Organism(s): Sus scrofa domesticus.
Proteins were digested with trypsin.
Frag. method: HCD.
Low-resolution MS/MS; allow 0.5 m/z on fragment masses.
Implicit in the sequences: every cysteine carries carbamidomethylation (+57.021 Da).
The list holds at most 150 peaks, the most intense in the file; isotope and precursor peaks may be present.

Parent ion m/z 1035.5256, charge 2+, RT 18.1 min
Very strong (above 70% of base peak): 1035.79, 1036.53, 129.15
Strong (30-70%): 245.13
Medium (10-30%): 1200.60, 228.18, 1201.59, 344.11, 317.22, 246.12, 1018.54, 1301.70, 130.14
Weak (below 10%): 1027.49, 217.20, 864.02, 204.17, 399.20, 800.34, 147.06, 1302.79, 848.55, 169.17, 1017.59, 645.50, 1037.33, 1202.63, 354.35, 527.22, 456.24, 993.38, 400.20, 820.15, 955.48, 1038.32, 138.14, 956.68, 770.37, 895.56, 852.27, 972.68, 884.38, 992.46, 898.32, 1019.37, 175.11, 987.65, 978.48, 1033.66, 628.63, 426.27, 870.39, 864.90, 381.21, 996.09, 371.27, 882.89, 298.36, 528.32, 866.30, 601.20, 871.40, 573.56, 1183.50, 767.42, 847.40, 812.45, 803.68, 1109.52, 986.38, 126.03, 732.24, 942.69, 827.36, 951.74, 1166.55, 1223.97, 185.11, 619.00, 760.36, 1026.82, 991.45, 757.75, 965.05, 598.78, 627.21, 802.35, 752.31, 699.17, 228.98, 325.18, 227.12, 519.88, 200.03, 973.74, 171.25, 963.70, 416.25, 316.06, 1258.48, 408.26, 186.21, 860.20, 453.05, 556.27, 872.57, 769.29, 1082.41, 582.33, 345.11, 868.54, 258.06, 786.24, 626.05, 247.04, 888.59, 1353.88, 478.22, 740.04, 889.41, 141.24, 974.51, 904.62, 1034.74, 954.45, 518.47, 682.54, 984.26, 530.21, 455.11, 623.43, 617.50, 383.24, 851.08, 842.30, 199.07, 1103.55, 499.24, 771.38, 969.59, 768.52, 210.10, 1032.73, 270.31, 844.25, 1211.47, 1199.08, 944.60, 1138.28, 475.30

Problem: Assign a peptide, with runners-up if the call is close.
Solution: DEVKPAETPAANSDQTVAVK (prob. 0.99)

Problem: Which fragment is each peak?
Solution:
y1 147.06
y2 246.12
y3 317.22
y4 416.25
y6 645.50
y7 760.36
y8 847.40
y11 1103.55
y12 1200.60
y13 1301.70
y17++ 864.02
b2 245.13
b3 344.11
b7 769.29
b8 870.39
b11 1109.52
y1-H2O 129.15
y2-H2O 228.18
y4-NH3 399.20
b2-H2O 227.12
b4-NH3 455.11
b7-NH3 752.31
a2 217.20
a3 316.06
p-NH3++ 1027.49
y12 M+1 1201.59
y13 M+1 1302.79

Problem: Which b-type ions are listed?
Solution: b2, b3, b7, b8 and b11.

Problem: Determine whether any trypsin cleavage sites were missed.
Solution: Count: 0.

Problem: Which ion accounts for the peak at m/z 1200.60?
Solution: m/z 1200.60 corresponds to y12, i.e. the last 12 residues (PAANSDQTVAVK), charge 1+.

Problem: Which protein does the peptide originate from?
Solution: Brain abundant membrane attached signal protein 1 (BASP1, A0A8D0PSH7), residues 208 to 227.